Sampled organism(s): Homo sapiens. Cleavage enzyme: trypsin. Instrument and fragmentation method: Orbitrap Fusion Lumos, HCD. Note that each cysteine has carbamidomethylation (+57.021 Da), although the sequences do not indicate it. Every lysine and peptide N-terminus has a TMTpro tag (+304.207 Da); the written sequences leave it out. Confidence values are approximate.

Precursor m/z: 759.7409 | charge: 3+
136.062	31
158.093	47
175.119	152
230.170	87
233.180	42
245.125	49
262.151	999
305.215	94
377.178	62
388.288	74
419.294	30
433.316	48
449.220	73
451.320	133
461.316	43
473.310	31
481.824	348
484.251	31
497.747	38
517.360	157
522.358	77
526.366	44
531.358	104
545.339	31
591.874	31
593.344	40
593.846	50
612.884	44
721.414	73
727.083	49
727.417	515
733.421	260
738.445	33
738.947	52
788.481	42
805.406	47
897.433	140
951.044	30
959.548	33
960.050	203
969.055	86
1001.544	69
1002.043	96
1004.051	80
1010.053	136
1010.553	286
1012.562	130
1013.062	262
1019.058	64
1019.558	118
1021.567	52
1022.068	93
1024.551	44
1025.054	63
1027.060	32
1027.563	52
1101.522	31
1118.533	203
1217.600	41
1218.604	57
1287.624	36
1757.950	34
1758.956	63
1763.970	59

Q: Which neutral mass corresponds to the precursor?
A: The neutral mass is 2276.201 Da, from (m/z − 1.00728) × 3.

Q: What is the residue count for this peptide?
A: Residue count: 14.

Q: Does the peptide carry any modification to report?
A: Yes. Modification list: phosphorylation on S3.

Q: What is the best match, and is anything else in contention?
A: RKS[Phospho]VPSETVVEDSR
Probability correct: 0.99

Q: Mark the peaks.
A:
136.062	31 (n/a)
158.093	47 (y1-NH3)
175.119	152 (y1)
230.170	87 (n/a)
233.180	42 (n/a)
245.125	49 (y2-NH3)
262.151	999 (y2)
305.215	94 (intact tag)
377.178	62 (y3)
388.288	74 (n/a)
419.294	30 (n/a)
433.316	48 (n/a)
449.220	73 (n/a)
451.320	133 (n/a)
461.316	43 (b1)
473.310	31 (n/a)
481.824	348 (b3-H3PO4^2)
484.251	31 (n/a)
497.747	38 (n/a)
517.360	157 (n/a)
522.358	77 (n/a)
526.366	44 (n/a)
531.358	104 (b4-H3PO4^2)
545.339	31 (n/a)
591.874	31 (n/a)
593.344	40 (n/a)
593.846	50 (n/a)
612.884	44 (n/a)
721.414	73 (n/a)
727.083	49 (prec-H3PO4^3)
727.417	515 (n/a)
733.421	260 (n/a)
738.445	33 (b8-H3PO4^2)
738.947	52 (b8-H3PO4^2 M+1)
788.481	42 (n/a)
805.406	47 (y7)
897.433	140 (n/a)
951.044	30 (n/a)
959.548	33 (b12-H3PO4^2)
960.050	203 (n/a)
969.055	86 (n/a)
1001.544	69 (n/a)
1002.043	96 (n/a)
1004.051	80 (n/a)
1010.053	136 (n/a)
1010.553	286 (n/a)
1012.562	130 (n/a)
1013.062	262 (n/a)
1019.058	64 (n/a)
1019.558	118 (n/a)
1021.567	52 (n/a)
1022.068	93 (n/a)
1024.551	44 (n/a)
1025.054	63 (n/a)
1027.060	32 (n/a)
1027.563	52 (n/a)
1101.522	31 (n/a)
1118.533	203 (y10)
1217.600	41 (y11)
1218.604	57 (y11 M+1)
1287.624	36 (n/a)
1757.950	34 (n/a)
1758.956	63 (n/a)
1763.970	59 (n/a)